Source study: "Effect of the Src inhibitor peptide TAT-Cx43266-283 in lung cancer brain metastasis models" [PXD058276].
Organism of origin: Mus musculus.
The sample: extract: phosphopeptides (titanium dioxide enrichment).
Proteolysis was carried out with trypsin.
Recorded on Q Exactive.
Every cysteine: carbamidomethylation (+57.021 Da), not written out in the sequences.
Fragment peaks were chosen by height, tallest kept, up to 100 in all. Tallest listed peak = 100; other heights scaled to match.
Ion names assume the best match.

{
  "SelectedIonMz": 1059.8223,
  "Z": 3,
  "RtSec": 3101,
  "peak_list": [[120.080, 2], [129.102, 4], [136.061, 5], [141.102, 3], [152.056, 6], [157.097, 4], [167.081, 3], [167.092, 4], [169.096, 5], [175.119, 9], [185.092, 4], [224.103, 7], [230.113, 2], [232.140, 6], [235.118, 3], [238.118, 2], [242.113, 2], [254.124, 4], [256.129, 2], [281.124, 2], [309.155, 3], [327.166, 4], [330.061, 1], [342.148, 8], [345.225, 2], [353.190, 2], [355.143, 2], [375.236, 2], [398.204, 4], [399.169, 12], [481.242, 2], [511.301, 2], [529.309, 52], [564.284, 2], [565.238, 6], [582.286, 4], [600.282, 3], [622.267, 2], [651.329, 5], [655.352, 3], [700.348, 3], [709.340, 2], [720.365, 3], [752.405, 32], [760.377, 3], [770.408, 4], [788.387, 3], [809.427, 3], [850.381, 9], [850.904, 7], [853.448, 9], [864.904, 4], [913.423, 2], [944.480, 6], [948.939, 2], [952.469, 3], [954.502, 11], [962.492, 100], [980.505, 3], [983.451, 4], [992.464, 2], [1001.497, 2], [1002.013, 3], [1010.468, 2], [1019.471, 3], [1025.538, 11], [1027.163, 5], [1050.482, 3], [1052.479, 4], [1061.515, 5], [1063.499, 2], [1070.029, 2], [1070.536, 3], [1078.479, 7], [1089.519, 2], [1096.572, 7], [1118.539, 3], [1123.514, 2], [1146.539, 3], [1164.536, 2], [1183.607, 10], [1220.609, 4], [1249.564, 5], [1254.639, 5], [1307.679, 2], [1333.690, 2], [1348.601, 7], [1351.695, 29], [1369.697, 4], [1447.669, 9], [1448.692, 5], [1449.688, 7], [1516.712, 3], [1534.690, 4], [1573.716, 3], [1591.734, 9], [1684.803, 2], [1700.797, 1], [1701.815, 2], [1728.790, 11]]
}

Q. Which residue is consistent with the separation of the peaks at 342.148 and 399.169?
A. The difference is 57.021, which corresponds to glycine (G), residue mass 57.021.

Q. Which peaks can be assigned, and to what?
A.
  120.080 imm(F)
  141.102 int PA-CO
  157.097 int PS-CO
  167.081 int PS-H2O
  169.096 int PA
  175.119 y1
  185.092 int PS
  224.103 int GPS-H2O
  230.113 int ASA
  232.140 y2
  235.118 int HP
  238.118 int PAS-H2O
  242.113 int GPS
  256.129 int PAS
  327.166 int PASA
  342.148 b3
  345.225 y3
  398.204 int PASAA
  399.169 b4
  511.301 y5-H2O
  529.309 y5
  565.238 b6-H2O
  622.267 b7-H2O
  655.352 y7-H3PO4
  752.405 y8-H3PO4
  850.381 y8
  853.448 y9-H3PO4
  864.904 b18^2+
  913.423 b19^2+
  948.939 b20^2+
  954.502 y10-H3PO4
  983.451 b21-H2O^2+
  992.464 b21^2+
  1001.497 y22-H3PO4^2+
  1019.471 b22-NH3^2+
  1025.538 y11-H3PO4
  1027.163 precursor-H3PO4^3+
  1050.482 a11
  1052.479 y10
  1063.499 b23^2+
  1070.029 y23-H3PO4^2+
  1070.536 y23-H3PO4^2+ iso1
  1078.479 b11
  1096.572 y12-H3PO4
  1123.514 y11
  1164.536 b25^2+
  1183.607 y13-H3PO4
  1220.609 y26-H3PO4^2+
  1254.639 y14-H3PO4
  1348.601 b14
  1351.695 y15-H3PO4
  1447.669 b15
  1449.688 y15
  1516.712 b16-H2O
  1573.716 b17-H2O
  1591.734 b17
  1700.797 a18
  1728.790 b18

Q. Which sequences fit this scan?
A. (-17.03)-QVMGPSGPGFHGNVVSGHPASAATTPGS(+79.97)PSLGR, very strong